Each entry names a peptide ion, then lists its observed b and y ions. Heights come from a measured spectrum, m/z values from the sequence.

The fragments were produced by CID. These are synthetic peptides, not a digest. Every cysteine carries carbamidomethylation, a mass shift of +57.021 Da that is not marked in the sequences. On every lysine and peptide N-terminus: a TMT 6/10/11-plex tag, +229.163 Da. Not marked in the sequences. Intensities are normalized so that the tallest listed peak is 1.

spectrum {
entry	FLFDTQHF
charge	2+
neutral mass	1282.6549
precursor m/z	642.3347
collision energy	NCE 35
    (303.145 0.31) y_2+
    (377.239 0.08) b_1+
    (490.323 0.08) b_2+
    (532.251 0.26) y_4+
    (559.795 0.98) b_7++
    (752.418 0.61) b_4+
    (794.347 0.03) y_6+
    (853.466 0.10) b_5+
    (907.431 0.02) y_7+
    (981.524 1.00) b_6+
}

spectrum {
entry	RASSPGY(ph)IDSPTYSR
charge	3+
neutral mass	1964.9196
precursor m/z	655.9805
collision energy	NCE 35
    (193.639 0.03) b_1++
    (229.158 0.04) b_2++
    (262.151 0.03) y_2+
    (263.635 0.03) y_4++
    (272.674 0.09) b_3++
    (312.161 0.02) y_5++
    (316.190 0.27) b_4++
    (355.677 0.05) y_6++
    (364.716 0.17) b_5++
    (386.271 0.04) b_1+
    (393.227 0.24) b_6++
    (413.190 0.01) y_7++
    (425.214 0.04) y_3+
    (457.308 0.04) b_2+
    (514.742 0.75) b_7++
    (526.262 0.07) y_4+
    (544.340 0.05) b_3+
    (571.284 0.28) b_8++
    (591.247 0.04) y_9++
    (619.758 0.26) y_10++
    (623.315 0.64) y_5+
    (628.797 0.83) b_9++
    (631.372 0.16) b_4+
    (668.284 0.13) y_11++
    (672.313 0.06) b_10++
    (710.347 1.00) y_6+
    (711.800 0.42) y_12++
    (720.840 0.02) b_11++
    (771.364 0.03) b_12++
    (785.447 0.04) b_6+
    (790.835 0.02) y_14++
    (825.374 0.38) y_7+
    (852.895 0.02) b_13++
    (896.411 0.05) b_14++
    (938.458 0.18) y_8+
    (1028.476 0.03) b_7+
    (1181.487 0.05) y_9+
    (1238.509 0.06) y_10+
    (1256.587 0.03) b_9+
    (1335.562 0.17) y_11+
    (1422.594 0.02) y_12+
}

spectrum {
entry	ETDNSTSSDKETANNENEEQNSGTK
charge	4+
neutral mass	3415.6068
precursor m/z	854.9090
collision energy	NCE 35
    (359.213 0.06) b_1+
    (376.276 0.42) y_1+
    (432.243 0.09) y_6++
    (477.323 0.42) y_2+
    (496.764 0.12) y_7++
    (534.345 1.00) y_3+
    (561.285 0.03) y_8++
    (575.287 0.09) b_3+
    (618.307 0.12) y_9++
    (621.377 0.55) y_4+
    (682.828 0.03) y_10++
    (689.330 0.06) b_4+
    (735.420 0.45) y_5+
    (739.850 0.06) y_11++
    (762.383 0.12) b_10++
    (776.362 0.12) b_5+
    (818.398 0.15) y_18+++
    (826.904 0.67) b_11++
    (832.390 0.36) y_13++
    (847.409 0.03) y_19+++
    (863.478 0.09) y_6+
    (877.410 0.52) b_6+
    (882.914 0.12) y_14++
    (912.947 0.52) b_13++
    (947.435 0.03) y_15++
    (948.116 0.03) y_22+++
    (969.968 0.55) b_14++
    (992.521 0.06) y_7+
    (1026.990 0.24) b_15++
    (1051.474 0.03) b_8+
    (1091.511 0.61) b_16++
    (1121.564 0.03) y_8+
    (1148.532 0.24) b_17++
    (1166.501 0.06) b_9+
    (1213.054 0.85) b_18++
    (1235.607 0.03) y_9+
    (1277.575 0.76) b_19++
    (1341.604 0.06) b_20++
    (1398.626 0.06) b_21++
}

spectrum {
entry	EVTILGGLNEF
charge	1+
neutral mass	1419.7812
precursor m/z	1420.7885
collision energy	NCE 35
    (458.281 0.12) b_2+
    (559.329 0.35) b_3+
    (636.299 0.02) y_6+
    (672.413 0.57) b_4+
    (749.383 0.03) y_7+
    (785.497 0.80) b_5+
    (842.518 0.36) b_6+
    (862.467 0.02) y_8+
    (899.540 0.53) b_7+
    (963.515 0.02) y_9+
    (1012.624 0.56) b_8+
    (1062.583 0.01) y_10+
    (1126.667 0.44) b_9+
    (1255.710 1.00) b_10+
}

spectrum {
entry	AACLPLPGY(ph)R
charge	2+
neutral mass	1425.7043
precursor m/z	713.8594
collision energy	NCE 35
    (301.207 0.18) b_1+
    (343.157 0.02) y_5++
    (372.244 0.16) b_2+
    (391.683 0.02) y_6++
    (418.149 0.02) y_2+
    (475.170 0.07) y_3+
    (528.241 0.01) y_8++
    (532.275 0.36) b_3+
    (563.759 0.01) y_9++
    (572.223 0.91) y_4+
    (645.359 0.67) b_4+
    (685.307 0.28) y_5+
    (742.412 0.14) b_5+
    (782.360 0.88) y_6+
    (855.496 1.00) b_6+
    (895.444 0.18) y_7+
    (952.549 0.03) b_7+
    (1009.570 0.04) b_8+
    (1055.474 0.07) y_8+
    (1126.511 0.24) y_9+
    (1252.600 0.14) b_9+
}